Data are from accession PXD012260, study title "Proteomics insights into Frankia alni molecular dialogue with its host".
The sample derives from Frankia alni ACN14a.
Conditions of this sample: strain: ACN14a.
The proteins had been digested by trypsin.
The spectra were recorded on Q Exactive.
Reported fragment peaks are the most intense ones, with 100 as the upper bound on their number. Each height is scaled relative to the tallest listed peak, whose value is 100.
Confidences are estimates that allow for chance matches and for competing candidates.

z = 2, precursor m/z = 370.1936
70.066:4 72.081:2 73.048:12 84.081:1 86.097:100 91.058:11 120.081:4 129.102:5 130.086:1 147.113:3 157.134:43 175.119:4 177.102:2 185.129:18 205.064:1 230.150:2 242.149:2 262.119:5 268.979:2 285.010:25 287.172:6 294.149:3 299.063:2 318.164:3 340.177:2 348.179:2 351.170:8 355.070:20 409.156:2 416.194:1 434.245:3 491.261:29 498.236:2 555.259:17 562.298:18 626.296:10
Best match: LAGFGM[Oxidation]K
How sure: 0.99
Molecular formula: C33H54N8O9S
Explained intensity: 74%
Bond coverage: 6 of 6
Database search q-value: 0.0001
From protein: D-3-phosphoglycerate dehydrogenase (serA, Q0RDI9)
Residues: 158-164
Taxon: Frankia alni
Precursor neutral mass: 738.373 Da
Stretches of unproven order: none
Fragment matches: 84.081 -> Imm-K-17, 86.097 -> Imm-L/I, 120.081 -> Imm-F, 129.102 -> y1-18, 130.086 -> y1-17, 147.113 -> y1, 157.134 -> a2, 185.129 -> b2, 205.064 -> int(GM[Oxidation]), 230.150 -> y2-64, 242.149 -> b3, 262.119 -> int(GFG), 287.172 -> y3-64, 294.149 -> y2, 351.170 -> y3, 409.156 -> int(GFGM[Oxidation]), 491.261 -> y5-64, 498.236 -> y4, 555.259 -> y5, 562.298 -> y6-64, 626.296 -> y6